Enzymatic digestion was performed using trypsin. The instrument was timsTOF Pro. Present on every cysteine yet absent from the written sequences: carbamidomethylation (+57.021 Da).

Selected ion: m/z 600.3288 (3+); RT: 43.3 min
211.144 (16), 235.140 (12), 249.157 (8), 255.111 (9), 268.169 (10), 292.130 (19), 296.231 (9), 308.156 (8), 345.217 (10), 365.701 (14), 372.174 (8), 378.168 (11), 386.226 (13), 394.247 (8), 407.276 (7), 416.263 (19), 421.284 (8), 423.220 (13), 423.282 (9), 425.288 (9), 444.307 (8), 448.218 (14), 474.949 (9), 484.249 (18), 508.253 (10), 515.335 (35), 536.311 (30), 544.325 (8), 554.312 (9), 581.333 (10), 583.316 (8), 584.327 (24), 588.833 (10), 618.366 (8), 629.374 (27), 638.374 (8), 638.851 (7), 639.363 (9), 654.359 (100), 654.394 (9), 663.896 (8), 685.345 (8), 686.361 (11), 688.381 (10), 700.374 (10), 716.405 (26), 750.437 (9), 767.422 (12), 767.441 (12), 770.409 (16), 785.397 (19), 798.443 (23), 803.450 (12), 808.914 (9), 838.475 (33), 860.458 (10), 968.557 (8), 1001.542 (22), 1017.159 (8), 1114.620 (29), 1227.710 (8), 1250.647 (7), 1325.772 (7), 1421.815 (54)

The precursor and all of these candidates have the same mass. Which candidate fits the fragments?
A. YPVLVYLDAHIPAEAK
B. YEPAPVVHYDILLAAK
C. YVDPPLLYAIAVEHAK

Option C. Looking at matched b and y ions, we get 0 for A, 0 for B and 12 for C.

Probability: 0.99
Identified fragments:
y4+: 484.249
y5+: 583.316
y6+: 654.359
y7+: 767.441
y8+: 838.475
y9+: 1001.542
y10+: 1114.620
y11+: 1227.710
y13+: 1421.815
b3+: 378.168
b6+: 685.345
b7+: 798.443
a2+: 235.140
internal-PPLL: 421.284